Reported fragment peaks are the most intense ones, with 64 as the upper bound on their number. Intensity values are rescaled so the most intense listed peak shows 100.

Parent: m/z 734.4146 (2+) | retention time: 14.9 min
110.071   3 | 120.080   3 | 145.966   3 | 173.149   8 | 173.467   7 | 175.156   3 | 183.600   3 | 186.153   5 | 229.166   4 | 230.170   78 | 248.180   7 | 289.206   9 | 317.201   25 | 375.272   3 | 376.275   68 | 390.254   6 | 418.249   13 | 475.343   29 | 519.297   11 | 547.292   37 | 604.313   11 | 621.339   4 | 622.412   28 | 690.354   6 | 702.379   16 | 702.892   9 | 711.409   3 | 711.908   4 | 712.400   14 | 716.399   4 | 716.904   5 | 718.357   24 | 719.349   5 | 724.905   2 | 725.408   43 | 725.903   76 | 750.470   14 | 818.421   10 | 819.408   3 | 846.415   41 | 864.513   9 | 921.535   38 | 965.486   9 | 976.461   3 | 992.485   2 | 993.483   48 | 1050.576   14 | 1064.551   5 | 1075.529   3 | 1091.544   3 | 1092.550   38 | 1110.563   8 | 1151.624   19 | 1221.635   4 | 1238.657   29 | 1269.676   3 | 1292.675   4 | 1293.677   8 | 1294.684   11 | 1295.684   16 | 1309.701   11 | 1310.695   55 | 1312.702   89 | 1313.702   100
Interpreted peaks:
* 120.080 = imm(F)
* 230.170 = intact tag
* 289.206 = a1
* 317.201 = b1
* 376.275 = y1
* 390.254 = a2
* 418.249 = b2
* 475.343 = y2
* 519.297 = a3
* 547.292 = b3
* 604.313 = b4
* 622.412 = y3
* 718.357 = b5
* 725.408 = precursor-H2O++
* 725.903 = precursor-NH3++
* 750.470 = y4
* 818.421 = a6
* 846.415 = b6
* 864.513 = y5
* 921.535 = y6
* 965.486 = a7
* 976.461 = b7-NH3
* 993.483 = b7
* 1050.576 = y7
* 1064.551 = a8
* 1075.529 = b8-NH3
* 1092.550 = b8
* 1151.624 = y8
Best match: [TMT6plex]-STEGNQFVK[TMT6plex]
Estimated probability: 99%
Close rivals: none
Chemical formula: C59[13C]8H108N14[15N]2O20
Precursor error: +0.8 ppm
Bond coverage: 8 of 8
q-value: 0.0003
Protein: Eukaryotic peptide chain release factor subunit 1-like protein (CTHT_0023060, G0S4P5)
Residues: 396-404
Protein's organism: Chaetomium thermophilum
Observed mass: 1466.815 Da
Order not fixed by the main ion series: none

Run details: Biological source: Thermochaetoides thermophila. Sample details: strain: CGMCC 3.17990; material: mycelium; medium: CCM medium; time: 3 days growth; temperature: 30, 50 and 55 °C mixed in one TMT set; fraction: 1. Protein digestion was performed with trypsin. Instrument and fragmentation method: Q Exactive Plus, HCD.